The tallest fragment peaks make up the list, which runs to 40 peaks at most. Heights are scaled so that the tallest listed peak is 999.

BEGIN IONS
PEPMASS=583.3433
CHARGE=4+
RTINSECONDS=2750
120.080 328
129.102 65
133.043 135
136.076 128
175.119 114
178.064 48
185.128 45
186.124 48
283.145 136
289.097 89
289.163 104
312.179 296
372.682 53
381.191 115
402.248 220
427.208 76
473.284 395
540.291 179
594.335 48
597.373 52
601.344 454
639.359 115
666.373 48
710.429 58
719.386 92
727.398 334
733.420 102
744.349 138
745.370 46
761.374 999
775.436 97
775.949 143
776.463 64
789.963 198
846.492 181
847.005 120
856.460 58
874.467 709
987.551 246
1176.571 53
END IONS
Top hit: LALK[Carbamidomethyl]NIASMVRPGGLLVIDHR [0.40]
Assigned peaks: 312.179 (y2), 789.963 (b15(2+)), 540.291 (y4), 639.359 (y5), 175.119 (y1), 733.420 (b14(2+)), 775.436 (y14(2+)), 427.208 (y3), 597.373 (b5), 185.128 (b2)

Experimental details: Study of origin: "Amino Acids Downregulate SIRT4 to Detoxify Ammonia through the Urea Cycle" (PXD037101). Species: Mus musculus. For digestion, trypsin was used. Precursors were fragmented using HCD; instrument: Orbitrap Fusion Lumos.